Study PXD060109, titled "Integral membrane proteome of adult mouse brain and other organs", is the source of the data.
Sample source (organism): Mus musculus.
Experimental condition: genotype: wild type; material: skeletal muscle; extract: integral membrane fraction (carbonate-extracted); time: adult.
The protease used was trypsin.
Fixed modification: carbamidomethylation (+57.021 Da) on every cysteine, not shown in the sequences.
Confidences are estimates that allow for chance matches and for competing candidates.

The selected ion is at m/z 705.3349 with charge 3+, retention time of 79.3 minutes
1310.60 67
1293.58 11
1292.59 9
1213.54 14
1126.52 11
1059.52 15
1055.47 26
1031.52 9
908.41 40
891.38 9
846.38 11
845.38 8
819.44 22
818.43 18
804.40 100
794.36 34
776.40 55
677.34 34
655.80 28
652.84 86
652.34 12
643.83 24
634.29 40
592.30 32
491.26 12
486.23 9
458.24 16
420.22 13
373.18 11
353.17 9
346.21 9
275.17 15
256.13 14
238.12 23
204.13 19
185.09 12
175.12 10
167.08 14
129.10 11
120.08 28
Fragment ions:
120.08 immonium F
167.08 internal PS-H2O
175.12 y1
185.09 internal PS
238.12 internal PSA-H2O
256.13 internal PSA
353.17 b6^2
373.18 b3
420.22 y4
486.23 b9-NH3^2
491.26 y5
592.30 y6
634.29 b5
655.80 y13^2
776.40 a7
794.36 y8
804.40 b7
891.38 y9-NH3
908.41 y9
1031.52 a10
1055.47 y10
1059.52 b10
1126.52 y11
1213.54 y12
1292.59 y13-H2O
1293.58 y13-NH3
1310.60 y13
What it could be:
1) RTDFNAVPSAFNSDTASASR - 99%
Mods: none; Elemental formula: C88H136N28O33; Theoretical neutral mass: 2112.9825 Da; Precursor error: +0.2 ppm; Cleavages seen: 13 of 19; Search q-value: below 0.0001; Protein match: Protein phosphatase 1 regulatory subunit 3A (Ppp1r3a, Q99MR9); Residues: 868-887; Taxon: Mus musculus; Observed mass: 2112.983 Da; Order taken from the database: R1-D3, F4-N5, S13-D14, S17-S19